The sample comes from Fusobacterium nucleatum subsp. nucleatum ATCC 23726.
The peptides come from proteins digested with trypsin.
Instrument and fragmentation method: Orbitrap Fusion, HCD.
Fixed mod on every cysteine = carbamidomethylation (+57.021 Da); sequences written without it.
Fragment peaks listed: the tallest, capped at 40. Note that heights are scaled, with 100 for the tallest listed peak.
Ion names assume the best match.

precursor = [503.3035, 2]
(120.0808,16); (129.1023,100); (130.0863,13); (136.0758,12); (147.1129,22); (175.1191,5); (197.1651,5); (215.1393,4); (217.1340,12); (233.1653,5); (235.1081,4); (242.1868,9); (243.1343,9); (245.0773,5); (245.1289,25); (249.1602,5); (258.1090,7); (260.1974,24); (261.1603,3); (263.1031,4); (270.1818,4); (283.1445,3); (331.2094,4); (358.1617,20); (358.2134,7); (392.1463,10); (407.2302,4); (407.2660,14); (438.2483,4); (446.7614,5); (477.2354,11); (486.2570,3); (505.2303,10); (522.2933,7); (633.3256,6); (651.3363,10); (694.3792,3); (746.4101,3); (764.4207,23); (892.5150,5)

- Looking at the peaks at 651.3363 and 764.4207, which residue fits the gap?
  Observed difference: 113.0844. Matching residue: leucine or isoleucine (L/I). Residue mass: 113.0841.

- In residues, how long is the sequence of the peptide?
  It contains 8 residues.

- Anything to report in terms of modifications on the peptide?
  Nope.

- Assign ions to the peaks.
  m/z 120.0808: immonium F
m/z 129.1023: y1-H2O
m/z 130.0863: y1-NH3
m/z 147.1129: y1
m/z 242.1868: b2
m/z 260.1974: y2
m/z 358.1617: internal IED
m/z 392.1463: internal EDF
m/z 407.2660: y3
m/z 438.2483: y7-NH3^2+
m/z 446.7614: y7^2+
m/z 486.2570: internal KIED
m/z 505.2303: internal IEDF
m/z 522.2933: y4
m/z 633.3256: y5-H2O
m/z 651.3363: y5
m/z 746.4101: b6
m/z 764.4207: y6
m/z 892.5150: y7

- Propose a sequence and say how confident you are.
  IKIEDFIK
ID confidence: 99%
Lower-ranked matches: none

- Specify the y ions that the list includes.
  y1, y2, y3, y4, y5, y6 and y7.

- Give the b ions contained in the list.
  b2 and b6.